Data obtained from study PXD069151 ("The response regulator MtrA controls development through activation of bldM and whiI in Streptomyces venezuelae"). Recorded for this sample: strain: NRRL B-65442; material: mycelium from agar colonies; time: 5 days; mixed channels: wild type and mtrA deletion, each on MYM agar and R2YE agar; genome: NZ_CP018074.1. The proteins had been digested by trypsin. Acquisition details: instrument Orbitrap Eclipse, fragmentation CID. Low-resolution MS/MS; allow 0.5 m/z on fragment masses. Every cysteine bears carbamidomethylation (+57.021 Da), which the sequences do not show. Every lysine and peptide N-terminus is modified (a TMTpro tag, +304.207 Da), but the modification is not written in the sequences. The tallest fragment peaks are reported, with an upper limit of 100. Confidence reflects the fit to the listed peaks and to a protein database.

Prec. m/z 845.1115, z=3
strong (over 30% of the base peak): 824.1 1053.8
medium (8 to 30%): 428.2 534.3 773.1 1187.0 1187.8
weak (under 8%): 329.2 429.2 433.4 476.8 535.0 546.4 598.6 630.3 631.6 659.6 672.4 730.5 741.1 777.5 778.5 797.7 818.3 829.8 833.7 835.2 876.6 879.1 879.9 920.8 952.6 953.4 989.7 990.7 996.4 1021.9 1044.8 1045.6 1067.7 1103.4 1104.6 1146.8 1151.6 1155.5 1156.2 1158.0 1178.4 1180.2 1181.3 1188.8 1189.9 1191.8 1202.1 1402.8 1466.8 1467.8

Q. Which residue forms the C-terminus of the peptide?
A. Arginine (R).

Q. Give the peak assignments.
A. 1053.8 b13++; 428.2 y4; 534.3 b4++; 773.1 b8++; 1103.4 b14++; 879.1 b10++; 989.7 y9; 777.5 y7; 1466.8 y13; 429.2 y4 isotope; 952.6 b3; 329.2 y3; 1151.6 b15++; 1191.8 y11; 876.6 y8; 990.7 y9 isotope; 1467.8 y13 isotope; 778.5 y7 isotope; 1104.6 y10

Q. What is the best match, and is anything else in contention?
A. KTNDQM[Oxidation]SDLVFSDVPGR (confidence 99%)

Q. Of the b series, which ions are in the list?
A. b3, b4, b8, b10, b13, b14 and b15.

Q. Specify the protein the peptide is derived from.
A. CRP-like cAMP-activated global transcriptional regulator (DEJ46_21505, A0A5P2A985), residues 133 to 149; the same sequence is also encoded elsewhere (other genes: 2).

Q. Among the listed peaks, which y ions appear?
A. y3, y4, y7, y8, y9, y10, y11 and y13.